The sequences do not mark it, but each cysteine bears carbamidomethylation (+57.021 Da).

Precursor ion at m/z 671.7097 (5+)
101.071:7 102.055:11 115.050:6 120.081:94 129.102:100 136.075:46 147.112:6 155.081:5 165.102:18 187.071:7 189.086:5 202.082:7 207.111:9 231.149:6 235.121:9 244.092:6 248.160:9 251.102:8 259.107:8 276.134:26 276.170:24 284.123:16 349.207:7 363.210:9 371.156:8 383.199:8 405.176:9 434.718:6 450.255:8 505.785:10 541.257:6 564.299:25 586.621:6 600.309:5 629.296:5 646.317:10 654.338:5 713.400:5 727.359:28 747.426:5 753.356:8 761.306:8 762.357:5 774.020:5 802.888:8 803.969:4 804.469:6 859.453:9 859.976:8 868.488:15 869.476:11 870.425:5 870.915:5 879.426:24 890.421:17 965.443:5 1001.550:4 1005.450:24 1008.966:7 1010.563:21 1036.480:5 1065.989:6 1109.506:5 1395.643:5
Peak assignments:
m/z 102.06: imm(E)
m/z 115.05: internal-GG
m/z 120.08: imm(F)
m/z 129.10: y1-H2O
m/z 136.08: imm(Y)
m/z 147.11: y1
m/z 155.08: internal-PG
m/z 187.07: internal-GE
m/z 189.09: internal-TS
m/z 202.08: internal-SN
m/z 207.11: b4-NH3 2+
m/z 235.12: internal-PH
m/z 244.09: internal-GGE
m/z 248.16: y2
m/z 276.17: b2
m/z 284.12: internal-PGE
m/z 349.21: y3
m/z 371.16: internal-PGES
m/z 450.26: y4
m/z 564.30: y5
m/z 586.62: y15 3+
m/z 629.30: b6-NH3
m/z 646.32: b6
m/z 654.34: internal-PHKGFS
m/z 727.36: y6
m/z 870.43: y15-H2O 2+
m/z 870.92: y15-NH3 2+
m/z 879.43: y15 2+
m/z 890.42: y7
m/z 965.44: y17 2+
m/z 1005.45: y8
m/z 1008.97: b20 2+
m/z 1036.48: b10
m/z 1065.99: y19 2+
m/z 1109.51: y20 2+
m/z 1395.64: y12
Putative peptide: FKPGESFGGETSNSGDPHKGFSVDYYNTTTK [confident, 99%]
Formula: C148H212N38O52
Calculated mass: 3353.5113 Da
Explained intensity: 69%
From protein: A-kinase anchor protein 3 (AKAP3, O75969)
Organism: Homo sapiens

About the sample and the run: Source species: Homo sapiens. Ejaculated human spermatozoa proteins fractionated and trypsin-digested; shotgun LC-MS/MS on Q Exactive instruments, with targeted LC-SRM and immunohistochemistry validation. Experimental condition: material: ejaculated spermatozoa. Proteins were cut into peptides with trypsin. The spectra were recorded with HCD fragmentation.